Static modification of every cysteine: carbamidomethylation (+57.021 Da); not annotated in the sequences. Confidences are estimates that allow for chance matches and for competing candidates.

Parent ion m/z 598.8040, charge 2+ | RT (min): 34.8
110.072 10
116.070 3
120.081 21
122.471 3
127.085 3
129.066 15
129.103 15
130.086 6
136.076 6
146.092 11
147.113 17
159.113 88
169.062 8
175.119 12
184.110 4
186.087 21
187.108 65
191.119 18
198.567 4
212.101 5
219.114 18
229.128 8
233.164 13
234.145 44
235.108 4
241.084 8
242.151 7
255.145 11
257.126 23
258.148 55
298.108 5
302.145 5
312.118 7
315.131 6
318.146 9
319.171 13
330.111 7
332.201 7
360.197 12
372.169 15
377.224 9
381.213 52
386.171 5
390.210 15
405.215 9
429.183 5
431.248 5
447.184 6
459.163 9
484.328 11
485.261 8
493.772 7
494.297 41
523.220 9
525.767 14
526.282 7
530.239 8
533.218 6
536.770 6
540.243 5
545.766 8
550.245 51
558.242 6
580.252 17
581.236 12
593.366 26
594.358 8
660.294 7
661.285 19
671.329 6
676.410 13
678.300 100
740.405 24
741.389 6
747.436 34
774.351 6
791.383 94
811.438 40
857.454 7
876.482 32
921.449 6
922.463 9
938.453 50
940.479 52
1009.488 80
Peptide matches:
#1 AGQEAM[+15.9949]VLFSK (very high, 99%)
Modifications: oxidation on M6 | Calculated monoisotopic mass: 1195.5907 Da | Precursor error: +2.3 ppm | Share of listed intensity explained: 33% | Backbone bonds with an ion: 9 of 10 | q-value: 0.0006 | Neutral mass: 1195.593 Da | Order not fixed by the main ion series: A1-G2
What each peak is: 147.11 y1; 234.15 y2; 381.21 y3; 494.30 y4; 593.37 y5; 740.41 y6; 811.44 y7; 940.48 y8; 129.07 b2; 257.13 b3; 386.17 b4; 129.10 y1-H2O; 130.09 y1-NH3; 747.44 y7-CH4SO; 876.48 y8-CH4SO; 922.46 y8-H2O; 525.77 y9-H2O²⁺; 540.24 b6-CH4SO; 229.13 a3; 315.13 int. GQE; 318.15 int. AM[+15.9949]V; 360.20 int. M[+15.9949]VL; 120.08 immonium F

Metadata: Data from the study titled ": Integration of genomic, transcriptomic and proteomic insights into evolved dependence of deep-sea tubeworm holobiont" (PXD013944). Trophosome proteins extracted, separated by SDS-PAGE, in-gel trypsin digested; LC-MS/MS on LTQ Orbitrap; Mascot search against host and symbiont databases, emPAI quantitation. Conditions of this sample: organism: Paraescarpia echinospica with endosymbiont; material: trophosome; setting: deep-sea cold seep. Proteins were cut into peptides with trypsin. The instrument in this experiment was LTQ Orbitrap.